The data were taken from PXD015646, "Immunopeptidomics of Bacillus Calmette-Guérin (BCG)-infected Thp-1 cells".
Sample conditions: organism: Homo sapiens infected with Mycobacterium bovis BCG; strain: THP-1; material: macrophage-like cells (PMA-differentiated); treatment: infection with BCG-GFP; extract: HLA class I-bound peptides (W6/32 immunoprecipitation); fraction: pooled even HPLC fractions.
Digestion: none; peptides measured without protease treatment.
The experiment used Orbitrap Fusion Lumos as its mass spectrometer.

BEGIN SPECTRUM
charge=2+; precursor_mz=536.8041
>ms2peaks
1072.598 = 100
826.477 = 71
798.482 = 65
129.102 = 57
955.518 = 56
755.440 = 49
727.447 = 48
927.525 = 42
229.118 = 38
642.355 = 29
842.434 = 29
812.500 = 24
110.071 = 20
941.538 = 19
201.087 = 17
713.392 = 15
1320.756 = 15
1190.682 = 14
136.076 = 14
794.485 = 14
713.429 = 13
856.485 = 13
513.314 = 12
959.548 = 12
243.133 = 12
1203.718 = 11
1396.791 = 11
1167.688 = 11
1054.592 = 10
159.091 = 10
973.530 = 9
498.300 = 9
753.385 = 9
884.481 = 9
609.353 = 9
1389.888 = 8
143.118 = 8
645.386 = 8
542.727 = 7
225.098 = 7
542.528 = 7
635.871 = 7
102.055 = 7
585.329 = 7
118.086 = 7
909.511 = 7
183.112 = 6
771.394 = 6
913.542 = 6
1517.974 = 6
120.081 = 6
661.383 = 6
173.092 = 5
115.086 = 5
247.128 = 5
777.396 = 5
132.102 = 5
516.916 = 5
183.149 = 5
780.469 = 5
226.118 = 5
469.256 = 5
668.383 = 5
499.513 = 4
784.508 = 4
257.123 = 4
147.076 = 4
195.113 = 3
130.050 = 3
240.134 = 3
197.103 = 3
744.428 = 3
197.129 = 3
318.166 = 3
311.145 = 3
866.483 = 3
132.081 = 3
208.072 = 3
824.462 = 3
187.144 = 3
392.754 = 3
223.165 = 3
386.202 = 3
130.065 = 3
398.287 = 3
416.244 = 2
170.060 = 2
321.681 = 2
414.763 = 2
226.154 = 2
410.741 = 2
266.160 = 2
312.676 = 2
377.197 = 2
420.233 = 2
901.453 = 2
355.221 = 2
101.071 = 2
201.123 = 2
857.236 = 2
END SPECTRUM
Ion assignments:
102.055 → Imm-E
118.086 → y1
229.118 → y2-18
247.128 → y2
312.676 → b5-18^2
318.166 → y3
321.681 → b5^2
398.287 → b3
469.256 → b8-18^2
513.314 → b4
642.355 → b5
727.447 → a6
755.440 → b6
798.482 → a7
826.477 → b7
927.525 → a8
955.518 → b8
1072.598 → prec
Top hit: RLKDEIAEV, near certain, 99%
Mods: none
Molecular formula: C46H81N13O16
Calculated monoisotopic mass: 1071.5924 Da
Explained intensity: 46%
Bond coverage: 6 of 8
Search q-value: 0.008
From protein: Cytohesin-1 (CYTH1, Q15438)
Neutral mass: 1071.594 Da